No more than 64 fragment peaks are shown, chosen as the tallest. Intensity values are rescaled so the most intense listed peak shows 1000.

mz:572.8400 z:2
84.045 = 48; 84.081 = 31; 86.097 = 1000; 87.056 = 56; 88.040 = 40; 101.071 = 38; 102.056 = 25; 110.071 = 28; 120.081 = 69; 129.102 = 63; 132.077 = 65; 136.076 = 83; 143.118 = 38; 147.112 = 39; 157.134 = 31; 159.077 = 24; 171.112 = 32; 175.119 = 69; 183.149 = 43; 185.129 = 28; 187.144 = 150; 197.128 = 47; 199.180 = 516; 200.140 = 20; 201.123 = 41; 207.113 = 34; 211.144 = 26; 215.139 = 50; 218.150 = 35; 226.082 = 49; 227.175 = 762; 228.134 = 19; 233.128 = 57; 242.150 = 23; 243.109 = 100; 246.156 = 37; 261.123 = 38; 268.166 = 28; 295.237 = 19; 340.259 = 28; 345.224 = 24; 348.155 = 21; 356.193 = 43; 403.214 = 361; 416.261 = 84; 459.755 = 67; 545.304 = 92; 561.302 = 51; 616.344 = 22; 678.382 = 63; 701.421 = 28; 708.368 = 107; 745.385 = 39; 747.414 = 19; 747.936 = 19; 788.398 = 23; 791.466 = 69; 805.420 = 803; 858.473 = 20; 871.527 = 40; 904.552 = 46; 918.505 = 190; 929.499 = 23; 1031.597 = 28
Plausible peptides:
1) ILLPYEAGIR	98%
Molecular formula: C54H89N13O14
Monoisotopic mass: 1143.6652 Da
Share of listed intensity explained: 74%
Bonds covered: 8 of 9
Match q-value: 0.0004
Order not fixed by the main ion series: G8-I9
Fragment matches:
175.119: y1 +R
345.224: y3 +GI
416.261: y4 +A
545.304: y5 +E
708.368: y6 +Y
805.420: y7 +P
403.214: y7²⁺
918.505: y8 +L
459.755: y8²⁺
1031.597: y9 +L
227.175: b2 +IL
340.259: b3 +L
788.398: y7-NH3
199.180: a2
143.118: int(GI-CO)
171.112: int(GI)
183.149: int(LP-CO)
211.144: int(LP)
233.128: int(PY-CO)
242.150: int(AGI)
261.123: int(PY)
84.045: immonium E-H2O
86.097: immonium L/I
102.056: immonium E
136.076: immonium Y

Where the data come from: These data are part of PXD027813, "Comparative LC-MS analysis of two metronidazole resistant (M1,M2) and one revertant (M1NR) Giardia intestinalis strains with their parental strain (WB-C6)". Origin (species): Giardia lamblia ATCC 50803. Proteins were cut into peptides with trypsin. Fragmentation was carried out by HCD, with Q Exactive Plus as the instrument.